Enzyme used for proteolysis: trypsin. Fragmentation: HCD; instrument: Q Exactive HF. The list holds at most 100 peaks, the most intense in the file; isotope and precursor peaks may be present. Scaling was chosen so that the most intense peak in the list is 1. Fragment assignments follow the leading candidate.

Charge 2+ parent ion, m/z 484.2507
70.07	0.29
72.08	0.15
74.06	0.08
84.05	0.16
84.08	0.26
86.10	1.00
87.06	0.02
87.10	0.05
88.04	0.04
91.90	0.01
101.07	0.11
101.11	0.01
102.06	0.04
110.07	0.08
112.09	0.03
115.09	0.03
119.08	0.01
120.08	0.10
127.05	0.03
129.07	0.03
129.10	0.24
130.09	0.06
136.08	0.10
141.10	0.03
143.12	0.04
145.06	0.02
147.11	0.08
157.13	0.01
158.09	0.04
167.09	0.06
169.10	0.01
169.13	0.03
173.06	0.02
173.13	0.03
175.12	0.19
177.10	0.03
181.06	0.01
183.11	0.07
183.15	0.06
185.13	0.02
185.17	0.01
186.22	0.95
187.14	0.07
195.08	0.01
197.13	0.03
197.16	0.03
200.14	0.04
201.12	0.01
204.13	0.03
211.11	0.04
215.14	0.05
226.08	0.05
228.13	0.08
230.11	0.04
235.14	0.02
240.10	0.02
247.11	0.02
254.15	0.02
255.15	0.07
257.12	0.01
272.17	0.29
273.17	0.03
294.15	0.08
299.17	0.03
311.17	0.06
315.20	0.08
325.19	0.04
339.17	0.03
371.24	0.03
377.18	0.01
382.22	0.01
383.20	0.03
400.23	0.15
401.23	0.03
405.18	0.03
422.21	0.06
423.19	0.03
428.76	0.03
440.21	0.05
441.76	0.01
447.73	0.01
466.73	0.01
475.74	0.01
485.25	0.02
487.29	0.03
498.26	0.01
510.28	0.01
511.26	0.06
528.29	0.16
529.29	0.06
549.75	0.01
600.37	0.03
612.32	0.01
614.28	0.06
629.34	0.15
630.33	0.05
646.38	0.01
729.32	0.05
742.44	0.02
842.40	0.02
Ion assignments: 175.12 (y1 +R), 272.17 (y2 +P), 400.23 (y3 +Q), 528.29 (y4 +Q), 629.34 (y5 +T), 226.08 (b2 +[-17.0265]-QN), 339.17 (b3 +L), 440.21 (b4 +T), 158.09 (y1-NH3), 255.15 (y2-NH3), 383.20 (y3-NH3), 510.28 (y4-H2O), 511.26 (y4-NH3), 422.21 (b4-H2O), 84.05 (a1), 311.17 (a3), 475.74 (precursor-NH3(2+)), 187.14 (int LT-CO), 197.13 (int LT-H2O), 200.14 (int NL-CO), 215.14 (int LT), 228.13 (int NL), 230.11 (int TQ), 257.12 (int QQ), 70.07 (imm P), 74.06 (imm T), 86.10 (imm L/I), 87.06 (imm N), 101.07 (imm Q), 112.09 (imm R-NH3), 87.10 (imm L/I isotope), 273.17 (y2 isotope), 401.23 (y3 isotope), 529.29 (y4 isotope), 630.33 (y5 isotope)
Peptide matches:
  [-17.0265]-QNLTQQPR 0.99
PTMs: cyclisation to pyroglutamate on the N-terminus
Molecular formula: C40H66N14O14
Calculated monoisotopic mass: 966.4883 Da
Share of listed intensity explained: 50%
Backbone bonds with an ion: 6 of 7
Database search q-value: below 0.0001
Neutral mass: 966.487 Da